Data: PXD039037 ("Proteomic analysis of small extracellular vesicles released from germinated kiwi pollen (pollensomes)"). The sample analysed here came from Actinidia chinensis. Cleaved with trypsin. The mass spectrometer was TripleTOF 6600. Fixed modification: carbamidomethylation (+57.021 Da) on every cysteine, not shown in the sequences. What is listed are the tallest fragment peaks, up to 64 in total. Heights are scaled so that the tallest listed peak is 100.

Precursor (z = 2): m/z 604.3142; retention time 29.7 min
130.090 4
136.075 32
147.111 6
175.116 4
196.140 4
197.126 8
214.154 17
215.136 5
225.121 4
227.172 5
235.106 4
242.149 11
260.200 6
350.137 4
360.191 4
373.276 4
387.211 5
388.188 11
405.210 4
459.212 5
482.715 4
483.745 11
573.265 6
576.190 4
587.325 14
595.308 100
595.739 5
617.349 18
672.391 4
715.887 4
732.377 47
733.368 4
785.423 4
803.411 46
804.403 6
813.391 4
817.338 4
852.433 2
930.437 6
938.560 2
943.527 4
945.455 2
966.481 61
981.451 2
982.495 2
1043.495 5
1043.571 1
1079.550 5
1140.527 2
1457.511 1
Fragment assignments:
m/z 147.111: y1 +K
m/z 260.200: y2 +L
m/z 373.276: y3 +I
m/z 617.349: y5 +ED
m/z 732.377: y6 +D
m/z 803.411: y7 +A
m/z 966.481: y8 +Y
m/z 483.745: y8++
m/z 1079.550: y9 +L
m/z 242.149: b2 +QL
m/z 405.210: b3 +Y
m/z 225.121: b2-NH3
m/z 388.188: b3-NH3
m/z 573.265: b5-H2O
m/z 817.338: b7-H2O
m/z 930.437: b8-H2O
m/z 1043.495: b9-H2O
m/z 214.154: a2
m/z 595.308: parent-H2O++
m/z 235.106: YA internal
m/z 350.137: YAD internal
m/z 136.075: imm(Y)
Call: QLYADEDILK [99%]
Molecular formula: C54H86N12O19
Monoisotopic mass: 1206.6132 Da
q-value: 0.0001
Observed mass: 1206.614 Da
Order taken from the database: E6-D7